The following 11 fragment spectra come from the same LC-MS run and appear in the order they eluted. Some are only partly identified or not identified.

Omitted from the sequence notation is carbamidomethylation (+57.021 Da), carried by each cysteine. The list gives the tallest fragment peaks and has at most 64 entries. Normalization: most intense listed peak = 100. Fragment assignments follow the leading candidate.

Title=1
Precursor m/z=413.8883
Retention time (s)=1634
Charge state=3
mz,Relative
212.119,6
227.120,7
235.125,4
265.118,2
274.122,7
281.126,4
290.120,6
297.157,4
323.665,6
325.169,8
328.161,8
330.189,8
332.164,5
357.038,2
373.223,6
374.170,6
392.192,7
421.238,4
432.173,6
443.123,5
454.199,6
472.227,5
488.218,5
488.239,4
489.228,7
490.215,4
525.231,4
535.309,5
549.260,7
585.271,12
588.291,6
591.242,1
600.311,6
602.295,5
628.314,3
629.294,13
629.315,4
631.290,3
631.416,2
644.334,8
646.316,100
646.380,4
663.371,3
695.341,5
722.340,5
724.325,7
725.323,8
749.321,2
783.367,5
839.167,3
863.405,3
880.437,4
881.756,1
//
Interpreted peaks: [(323.665, "y(6)++"), (374.170, "y(3)-NH3"), (392.192, "y(7)++"), (549.260, "y(5)"), (628.314, "y(6)-H2O"), (629.294, "y(6)-NH3"), (646.316, "y(6)"), (783.367, "y(7)"), (863.405, "y(8)-NH3"), (880.437, "y(8)")]
Candidates:
1. VFIPHPGTSER, 90%
Measured neutral mass: 1238.643 Da
Residues the ladder does not order: V1-I3, G7-R11

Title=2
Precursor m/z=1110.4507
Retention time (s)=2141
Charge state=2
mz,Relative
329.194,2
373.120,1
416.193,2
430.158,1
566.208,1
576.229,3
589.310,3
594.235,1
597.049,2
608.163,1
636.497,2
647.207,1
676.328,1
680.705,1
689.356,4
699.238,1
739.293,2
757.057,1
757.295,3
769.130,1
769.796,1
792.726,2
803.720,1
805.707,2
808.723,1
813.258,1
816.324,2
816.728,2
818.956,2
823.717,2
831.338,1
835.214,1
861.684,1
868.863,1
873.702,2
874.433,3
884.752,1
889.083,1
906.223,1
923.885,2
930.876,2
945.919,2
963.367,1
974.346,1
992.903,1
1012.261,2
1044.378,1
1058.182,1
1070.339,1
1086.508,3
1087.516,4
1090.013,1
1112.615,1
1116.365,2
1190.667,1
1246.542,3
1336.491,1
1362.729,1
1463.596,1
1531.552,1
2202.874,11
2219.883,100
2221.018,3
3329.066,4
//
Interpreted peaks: [(329.194, "y(3)"), (576.229, "b(5)-H2O"), (594.235, "b(5)"), (689.356, "y(7)"), (739.293, "b(6)-H2O"), (757.295, "b(6)"), (874.433, "y(9)"), (930.876, "y(17)++"), (974.346, "b(8)"), (1086.508, "y(11)"), (1087.516, "y(11) iso1"), (1116.365, "b(9)-H2O"), (1246.542, "y(12)"), (1463.596, "y(14)"), (1531.552, "b(13)"), (2219.883, "prec")]
Candidates:
1. CAQSFYGCCPDGQTSATGPR, 90%
Measured neutral mass: 2218.887 Da
Residues the ladder does not order: C1-Q3, S4-F5, G7-C8, P10-D11, G12-Q13, T14-T17, G18-R20

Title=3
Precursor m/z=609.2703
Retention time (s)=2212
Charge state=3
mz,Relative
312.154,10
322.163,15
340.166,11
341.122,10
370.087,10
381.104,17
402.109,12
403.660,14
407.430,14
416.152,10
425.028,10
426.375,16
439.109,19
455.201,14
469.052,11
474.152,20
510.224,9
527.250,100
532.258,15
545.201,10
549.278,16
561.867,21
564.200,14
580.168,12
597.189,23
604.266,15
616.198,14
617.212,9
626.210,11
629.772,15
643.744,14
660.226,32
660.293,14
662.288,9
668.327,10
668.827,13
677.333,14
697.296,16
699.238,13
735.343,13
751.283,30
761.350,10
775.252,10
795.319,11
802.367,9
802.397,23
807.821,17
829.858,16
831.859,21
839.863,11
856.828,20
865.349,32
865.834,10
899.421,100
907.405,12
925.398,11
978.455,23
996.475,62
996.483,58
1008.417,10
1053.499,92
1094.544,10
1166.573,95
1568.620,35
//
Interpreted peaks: [(474.152, "b(4)"), (527.250, "y(11)++"), (545.201, "int ENDW"), (660.226, "b(5)"), (660.293, "b(12)++"), (668.327, "y(13)-NH3++"), (668.827, "y(13)-NH3++ iso1"), (802.367, "y(8)"), (899.421, "y(9)"), (978.455, "y(10)-H2O"), (996.475, "y(10)"), (1053.499, "y(11)"), (1166.573, "y(12)")]
Candidates:
1. DENDWIGPPSHADGSTK, 90%
Measured neutral mass: 1824.789 Da
Residues the ladder does not order: D1-D4, S10-A12, D13-K17

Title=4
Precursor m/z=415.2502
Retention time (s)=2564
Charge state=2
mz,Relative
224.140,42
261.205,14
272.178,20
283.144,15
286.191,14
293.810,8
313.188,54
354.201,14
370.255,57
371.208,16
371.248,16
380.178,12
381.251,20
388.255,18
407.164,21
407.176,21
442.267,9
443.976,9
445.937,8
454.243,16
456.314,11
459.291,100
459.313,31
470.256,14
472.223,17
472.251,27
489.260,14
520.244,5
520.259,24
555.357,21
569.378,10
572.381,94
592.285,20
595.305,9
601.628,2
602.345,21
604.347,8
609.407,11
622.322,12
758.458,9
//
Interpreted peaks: [(313.188, "int IAQ"), (371.208, "b(3)"), (388.255, "y(3)"), (442.267, "y(4)-NH3"), (459.291, "y(4)"), (555.357, "y(5)-NH3"), (572.381, "y(5)"), (758.458, "y(6)")]
Candidates:
1. AWIAQLK, 70%
Measured neutral mass: 828.486 Da

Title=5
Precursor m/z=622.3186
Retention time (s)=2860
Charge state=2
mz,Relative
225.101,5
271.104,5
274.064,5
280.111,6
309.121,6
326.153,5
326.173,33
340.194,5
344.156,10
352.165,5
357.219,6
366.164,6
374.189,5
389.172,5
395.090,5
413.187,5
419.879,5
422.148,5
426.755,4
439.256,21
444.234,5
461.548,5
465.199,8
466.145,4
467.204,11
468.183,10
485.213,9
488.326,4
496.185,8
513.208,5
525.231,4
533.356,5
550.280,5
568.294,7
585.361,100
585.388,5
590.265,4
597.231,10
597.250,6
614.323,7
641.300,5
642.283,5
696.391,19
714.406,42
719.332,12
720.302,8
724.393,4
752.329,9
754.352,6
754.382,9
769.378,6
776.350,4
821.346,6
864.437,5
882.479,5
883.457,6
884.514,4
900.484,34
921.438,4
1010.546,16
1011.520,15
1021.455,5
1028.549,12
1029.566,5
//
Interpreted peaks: [(326.173, "int EPV"), (344.156, "b(3)"), (439.256, "int PVEI"), (513.208, "b(4)-NH3"), (585.361, "y(5)"), (696.391, "y(6)-H2O"), (714.406, "y(6)"), (882.479, "y(7)-H2O"), (883.457, "y(7)-NH3"), (900.484, "y(7)"), (1011.520, "y(8)-NH3"), (1028.549, "y(8)")]
Candidates:
1. TNQWEPVEIK, 90%
Measured neutral mass: 1242.623 Da
Residues the ladder does not order: T1-N2, P6-K10

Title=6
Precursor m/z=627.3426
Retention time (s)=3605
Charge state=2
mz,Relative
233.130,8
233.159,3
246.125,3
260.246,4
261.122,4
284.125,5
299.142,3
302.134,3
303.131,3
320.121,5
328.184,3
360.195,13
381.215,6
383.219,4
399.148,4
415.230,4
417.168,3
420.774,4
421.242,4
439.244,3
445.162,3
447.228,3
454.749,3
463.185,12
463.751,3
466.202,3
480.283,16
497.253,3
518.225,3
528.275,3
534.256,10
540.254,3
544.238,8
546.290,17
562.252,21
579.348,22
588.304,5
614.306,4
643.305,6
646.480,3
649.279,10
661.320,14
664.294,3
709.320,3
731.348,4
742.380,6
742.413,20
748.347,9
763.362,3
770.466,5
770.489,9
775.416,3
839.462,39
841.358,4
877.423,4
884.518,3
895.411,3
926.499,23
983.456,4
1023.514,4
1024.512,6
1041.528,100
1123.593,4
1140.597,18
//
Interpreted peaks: [(233.130, "int PY-CO"), (261.122, "int PY"), (284.125, "int VDS-H2O"), (302.134, "int VDS"), (328.184, "b(3)"), (360.195, "int PYV"), (381.215, "y(3)"), (454.749, "y(8)-H2O++"), (463.185, "int DSPY"), (463.751, "y(8)++"), (480.283, "y(4)"), (546.290, "int PYVVS"), (579.348, "y(5)"), (742.413, "y(6)"), (839.462, "y(7)"), (926.499, "y(8)"), (1023.514, "y(9)-H2O"), (1024.512, "y(9)-NH3"), (1041.528, "y(9)"), (1140.597, "y(10)")]
Candidates:
1. IVDSPYVVSFK, 99%
Measured neutral mass: 1252.671 Da
Residues the ladder does not order: S9-K11

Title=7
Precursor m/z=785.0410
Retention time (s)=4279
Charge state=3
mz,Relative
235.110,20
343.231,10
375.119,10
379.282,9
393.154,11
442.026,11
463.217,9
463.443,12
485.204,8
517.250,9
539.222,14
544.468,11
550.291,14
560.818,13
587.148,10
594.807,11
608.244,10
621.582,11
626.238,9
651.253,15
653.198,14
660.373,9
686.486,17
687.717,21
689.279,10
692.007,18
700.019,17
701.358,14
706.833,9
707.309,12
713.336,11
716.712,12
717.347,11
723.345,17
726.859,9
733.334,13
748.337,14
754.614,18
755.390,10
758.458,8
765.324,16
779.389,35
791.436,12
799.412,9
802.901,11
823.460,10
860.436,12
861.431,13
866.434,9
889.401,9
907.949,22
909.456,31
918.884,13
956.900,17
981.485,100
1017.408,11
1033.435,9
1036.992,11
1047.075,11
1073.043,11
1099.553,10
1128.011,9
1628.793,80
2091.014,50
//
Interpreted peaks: [(235.110, "a(2)"), (463.217, "int EFSV"), (539.222, "b(4)"), (550.291, "y(10)++"), (608.244, "b(5)-H2O"), (626.238, "b(5)"), (707.309, "b(6)-H2O"), (755.390, "y(7)"), (779.389, "y(14)++"), (907.949, "y(17)++"), (981.485, "y(18)++"), (1036.992, "y(19)-H2O++"), (1099.553, "y(10)"), (1628.793, "y(15)"), (2091.014, "y(19)")]
Candidates:
1. DFEFSVAIEESSEKPPADVEK, 90%
Measured neutral mass: 2352.101 Da
Residues the ladder does not order: D1-F2, I8-S11, S12-K14, P15-K21

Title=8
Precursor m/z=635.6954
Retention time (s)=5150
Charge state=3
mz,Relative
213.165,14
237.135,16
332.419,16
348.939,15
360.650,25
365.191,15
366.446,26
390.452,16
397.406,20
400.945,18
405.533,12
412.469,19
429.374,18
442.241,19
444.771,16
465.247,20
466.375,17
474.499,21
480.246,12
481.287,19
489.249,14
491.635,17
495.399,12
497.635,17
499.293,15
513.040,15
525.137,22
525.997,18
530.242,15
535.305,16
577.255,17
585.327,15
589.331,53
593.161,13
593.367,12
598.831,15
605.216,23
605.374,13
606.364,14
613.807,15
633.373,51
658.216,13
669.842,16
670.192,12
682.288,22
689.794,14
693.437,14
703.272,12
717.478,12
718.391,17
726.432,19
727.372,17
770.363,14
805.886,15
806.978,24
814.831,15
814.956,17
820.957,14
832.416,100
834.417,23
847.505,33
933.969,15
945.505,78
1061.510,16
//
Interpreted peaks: [(237.135, "b(2)"), (589.331, "y(5)"), (605.374, "a(6)"), (633.373, "b(6)"), (832.416, "y(7)"), (847.505, "b(8)"), (945.505, "y(8)")]
Candidates:
1. VHLPSVITILDQEATIR, 90%
Measured neutral mass: 1904.064 Da
Residues the ladder does not order: V1-H2, L3-V6, I7-T8, D11-Q12, E13-R17

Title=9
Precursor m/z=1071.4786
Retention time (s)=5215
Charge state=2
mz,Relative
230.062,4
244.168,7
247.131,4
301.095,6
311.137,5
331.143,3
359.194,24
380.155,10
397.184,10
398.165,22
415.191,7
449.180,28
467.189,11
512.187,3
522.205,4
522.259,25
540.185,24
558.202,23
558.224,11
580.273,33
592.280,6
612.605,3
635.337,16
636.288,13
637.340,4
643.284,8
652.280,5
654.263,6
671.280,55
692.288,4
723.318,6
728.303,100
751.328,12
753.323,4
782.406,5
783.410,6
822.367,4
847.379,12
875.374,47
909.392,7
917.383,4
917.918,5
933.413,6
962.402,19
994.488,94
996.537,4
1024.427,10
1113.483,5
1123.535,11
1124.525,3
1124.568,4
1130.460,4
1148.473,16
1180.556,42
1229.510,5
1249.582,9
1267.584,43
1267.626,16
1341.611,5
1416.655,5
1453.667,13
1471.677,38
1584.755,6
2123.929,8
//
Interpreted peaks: [(244.168, "y(2)"), (311.137, "b(3)"), (331.143, "int CLG"), (359.194, "y(3)"), (380.155, "b(4)-H2O"), (398.165, "b(4)"), (522.259, "y(4)"), (540.185, "b(5)-H2O"), (558.202, "b(5)"), (635.337, "y(5)"), (643.284, "a(6)"), (654.263, "b(6)-NH3"), (671.280, "b(6)"), (728.303, "b(7)"), (751.328, "int PDFLYD"), (782.406, "y(6)"), (847.379, "a(8)"), (875.374, "b(8)"), (962.402, "b(9)"), (994.488, "y(8)"), (1123.535, "y(9)"), (1130.460, "b(11)-H2O"), (1148.473, "b(11)"), (1180.556, "y(10)"), (1249.582, "y(11)-H2O"), (1267.584, "y(11)"), (1453.667, "y(13)-H2O"), (1471.677, "y(13)"), (1584.755, "y(14)")]
Candidates:
1. [Gln->pyro-Glu]-QQASCLGFSGEPDFLYDPK, 99%
Measured neutral mass: 2140.943 Da
Residues the ladder does not order: Q1-A3, P12-D13, P18-K19

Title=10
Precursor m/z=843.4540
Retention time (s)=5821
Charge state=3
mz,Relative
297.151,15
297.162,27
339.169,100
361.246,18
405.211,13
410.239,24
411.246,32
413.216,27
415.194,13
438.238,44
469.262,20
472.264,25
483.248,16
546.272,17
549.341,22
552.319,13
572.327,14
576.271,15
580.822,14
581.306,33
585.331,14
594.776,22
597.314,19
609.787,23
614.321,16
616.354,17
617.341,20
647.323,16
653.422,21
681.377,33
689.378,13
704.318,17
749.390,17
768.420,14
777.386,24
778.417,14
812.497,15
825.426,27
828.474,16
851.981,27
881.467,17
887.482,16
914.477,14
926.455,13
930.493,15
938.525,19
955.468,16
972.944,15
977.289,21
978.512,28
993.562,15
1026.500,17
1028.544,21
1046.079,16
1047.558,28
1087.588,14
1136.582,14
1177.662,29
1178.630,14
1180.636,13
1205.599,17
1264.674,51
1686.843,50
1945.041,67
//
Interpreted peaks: [(339.169, "b(4)"), (413.216, "int QGVQ"), (438.238, "b(5)"), (576.271, "int PSYLD"), (580.822, "y(10)-NH3++"), (581.306, "int PAQGVQ"), (812.497, "y(7)-H2O"), (881.467, "b(9)"), (993.562, "y(8)"), (1046.079, "y(19)++"), (1177.662, "y(10)"), (1180.636, "y(22)++"), (1264.674, "b(13)")]
Candidates:
1. [Gln->pyro-Glu]-QGVAVFPAQGVQVSPSYLDLLQTK, 90%
Measured neutral mass: 2527.340 Da
Residues the ladder does not order: Q1-G2, V3-A4, F6-Q9, G10-V13, P15-S16, Y17-K24

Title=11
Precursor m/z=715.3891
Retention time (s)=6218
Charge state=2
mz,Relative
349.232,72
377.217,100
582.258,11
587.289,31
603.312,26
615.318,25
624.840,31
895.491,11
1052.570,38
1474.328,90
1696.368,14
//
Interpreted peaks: [(377.217, "b(3)")]
Candidates:
1. KTFSSFELLVMK, 60%
Measured neutral mass: 1428.764 Da

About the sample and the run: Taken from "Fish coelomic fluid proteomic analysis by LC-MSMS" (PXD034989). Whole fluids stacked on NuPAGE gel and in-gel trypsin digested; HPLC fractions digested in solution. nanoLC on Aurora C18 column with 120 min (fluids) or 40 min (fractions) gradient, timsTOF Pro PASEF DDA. Digestion protease: trypsin. The peptides were measured on timsTOF Pro.